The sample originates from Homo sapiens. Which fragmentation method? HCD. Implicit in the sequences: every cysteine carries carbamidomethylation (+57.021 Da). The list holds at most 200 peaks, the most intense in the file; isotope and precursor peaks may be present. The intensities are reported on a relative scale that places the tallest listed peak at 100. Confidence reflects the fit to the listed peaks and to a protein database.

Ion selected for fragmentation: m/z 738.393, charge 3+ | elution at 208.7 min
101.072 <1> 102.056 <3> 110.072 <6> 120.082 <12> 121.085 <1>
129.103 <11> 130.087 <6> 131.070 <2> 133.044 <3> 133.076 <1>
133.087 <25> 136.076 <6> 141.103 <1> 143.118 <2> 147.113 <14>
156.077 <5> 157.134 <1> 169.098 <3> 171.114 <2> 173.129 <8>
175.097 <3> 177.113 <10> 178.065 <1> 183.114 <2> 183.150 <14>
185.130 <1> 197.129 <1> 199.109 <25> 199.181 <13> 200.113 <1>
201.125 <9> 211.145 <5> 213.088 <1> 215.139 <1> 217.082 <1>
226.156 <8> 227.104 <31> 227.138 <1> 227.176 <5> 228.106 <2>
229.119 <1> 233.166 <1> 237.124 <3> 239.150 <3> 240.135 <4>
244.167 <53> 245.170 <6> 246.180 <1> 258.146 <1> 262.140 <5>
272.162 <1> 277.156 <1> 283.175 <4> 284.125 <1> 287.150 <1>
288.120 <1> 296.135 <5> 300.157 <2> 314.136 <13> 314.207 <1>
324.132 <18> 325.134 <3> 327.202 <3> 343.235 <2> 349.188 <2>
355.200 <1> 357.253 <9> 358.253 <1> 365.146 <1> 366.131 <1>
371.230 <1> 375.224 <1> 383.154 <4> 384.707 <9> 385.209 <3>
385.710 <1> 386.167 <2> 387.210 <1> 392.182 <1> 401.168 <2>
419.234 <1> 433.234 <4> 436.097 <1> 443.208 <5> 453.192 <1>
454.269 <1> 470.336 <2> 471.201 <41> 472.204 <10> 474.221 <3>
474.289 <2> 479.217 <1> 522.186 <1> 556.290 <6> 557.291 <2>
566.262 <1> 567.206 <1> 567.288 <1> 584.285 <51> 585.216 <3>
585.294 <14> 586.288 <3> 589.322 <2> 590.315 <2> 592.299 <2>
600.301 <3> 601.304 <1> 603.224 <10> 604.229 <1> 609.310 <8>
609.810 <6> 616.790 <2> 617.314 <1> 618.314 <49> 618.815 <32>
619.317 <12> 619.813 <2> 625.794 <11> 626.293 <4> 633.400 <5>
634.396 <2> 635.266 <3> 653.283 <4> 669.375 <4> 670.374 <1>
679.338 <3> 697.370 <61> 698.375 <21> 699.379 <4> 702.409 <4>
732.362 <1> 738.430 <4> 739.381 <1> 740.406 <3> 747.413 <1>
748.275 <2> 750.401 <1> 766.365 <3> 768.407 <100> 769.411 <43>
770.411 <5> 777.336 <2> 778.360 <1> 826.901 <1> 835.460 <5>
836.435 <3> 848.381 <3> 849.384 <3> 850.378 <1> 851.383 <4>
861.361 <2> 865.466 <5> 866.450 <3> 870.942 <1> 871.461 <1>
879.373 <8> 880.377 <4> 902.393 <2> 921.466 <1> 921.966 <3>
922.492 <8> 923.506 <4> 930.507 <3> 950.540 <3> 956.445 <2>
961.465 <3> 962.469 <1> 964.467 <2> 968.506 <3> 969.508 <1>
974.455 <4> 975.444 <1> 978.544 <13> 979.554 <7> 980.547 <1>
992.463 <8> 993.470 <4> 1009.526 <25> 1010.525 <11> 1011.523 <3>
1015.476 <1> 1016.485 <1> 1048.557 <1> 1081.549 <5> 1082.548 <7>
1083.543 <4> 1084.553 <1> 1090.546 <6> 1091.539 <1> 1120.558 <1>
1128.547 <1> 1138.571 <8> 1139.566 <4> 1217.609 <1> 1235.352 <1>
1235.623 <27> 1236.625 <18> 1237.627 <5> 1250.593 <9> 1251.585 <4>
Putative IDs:
1) (ac)-SGHFLLAPIPESSSDYLLPK [very strong]
Chemical formula: C103H157N23O31
Matched intensity: 73%
Bonds covered: 16 of 19
Organism: Homo sapiens
Neutral mass: 2212.157 Da
What each peak is: b(7) (768.407), b(6) (697.370), y(2) (244.167), b(5) (584.285), y(11)^2+ (618.314), b(7) M+1 (769.411), b(4) (471.201), y(11)^2+ M+1 (618.815), PE internal (227.104), y(11) (1235.623), PE-CO internal (199.109), y(9) (1009.526), b(6) M+1 (698.375), b(3) (324.132), y(11) M+1 (1236.625), y(1) (147.113), PI-CO internal (183.150), LL-CO internal (199.181), PES internal (314.136), b(9) (978.544), y(11)^2+ M+2 (619.317), imm. F (120.082), y(1)-H2O (129.103), y(9) M+1 (1010.525), PESSSD internal (603.224), b(4) M+1 (472.204), b(7)^2+ (384.707), y(3) (357.253), y(11)-H2O^2+ (609.310), y(2)-H2O (226.156), y(8) (922.492), y(10) (1138.571), b(9) M+1 (979.554), y(11)-H2O^2+ M+1 (609.810), imm. Y (136.076), imm. H (110.072), y(1)-NH3 (130.087), a(5) (556.290), y(2) M+1 (245.170), b(7) M+2 (770.411), a(3) (296.135), a(4) (443.208), PI internal (211.145), y(11) M+2 (1237.627), y(7) (835.460), y(5) (633.400), LL internal (227.176), b(8) (865.466), y(10) M+1 (1139.566), b(6) M+2 (699.379), b(8)^2+ (433.234), a(6) (669.375), y(9) M+2 (1011.523), b(7)^2+ M+1 (385.209), AP internal (169.098), b(3) M+1 (325.134), a(1) (102.056), a(5) M+1 (557.291), PESS internal (401.168), y(11)^2+ M+3 (619.813), y(4) (470.336), PE internal M+1 (228.106), b(6)^2+ (349.188), ES internal (217.082), SDYL internal (479.217), y(3) M+1 (358.253), a(6) M+1 (670.374), SDY internal (366.131), YL internal (277.156), AP-CO internal (141.103), y(11)-H2O (1217.609), LA-CO internal (157.134), PESSSD internal M+1 (604.229), b(7)-H2O (750.401), LA internal (185.130), PE-CO internal M+1 (200.113), b(4)-H2O (453.192), y(2)-NH3 (227.138), y(10)-H2O (1120.558), imm. F M+1 (121.085), DYL internal (392.182), b(7)^2+ M+2 (385.710)